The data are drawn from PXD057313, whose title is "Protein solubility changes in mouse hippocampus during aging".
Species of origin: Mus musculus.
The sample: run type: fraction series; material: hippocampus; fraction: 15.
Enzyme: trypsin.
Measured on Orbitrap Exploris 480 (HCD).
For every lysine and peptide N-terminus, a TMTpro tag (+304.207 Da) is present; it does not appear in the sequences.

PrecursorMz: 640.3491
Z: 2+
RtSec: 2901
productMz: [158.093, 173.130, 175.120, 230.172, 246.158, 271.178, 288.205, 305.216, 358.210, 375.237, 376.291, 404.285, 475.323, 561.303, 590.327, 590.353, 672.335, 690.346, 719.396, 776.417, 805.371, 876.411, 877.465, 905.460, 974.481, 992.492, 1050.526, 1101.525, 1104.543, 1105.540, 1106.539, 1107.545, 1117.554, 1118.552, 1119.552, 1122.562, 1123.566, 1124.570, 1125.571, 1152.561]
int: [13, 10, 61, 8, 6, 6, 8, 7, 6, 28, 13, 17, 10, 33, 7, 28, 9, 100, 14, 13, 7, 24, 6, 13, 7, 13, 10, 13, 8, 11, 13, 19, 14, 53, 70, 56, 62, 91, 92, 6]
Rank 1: VADEGESLR
Match confidence: 99%
Elemental formula: C47[13C]7H91N13[15N]2O20; Precursor error: +7.5 ppm; Bond coverage: 8 of 8; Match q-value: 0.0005; From protein: Eukaryotic translation initiation factor 4 gamma 3 (Eif4g3, Q80XI3); Protein positions: 446-454; Species: Mus musculus
What each peak is: 175.120 is y1+, 288.205 is y2+, 375.237 is y3+, 561.303 is y5+, 690.346 is y6+, 805.371 is y7+, 876.411 is y8+, 404.285 is b1+, 475.323 is b2+, 590.353 is b3+, 719.396 is b4+, 776.417 is b5+, 905.460 is b6+, 992.492 is b7+, 158.093 is y1-NH3+, 271.178 is y2-NH3+, 358.210 is y3-NH3+, 672.335 is y6-H2O+, 974.481 is b7-H2O+, 376.291 is a1+, 877.465 is a6+, 305.216 is tag ion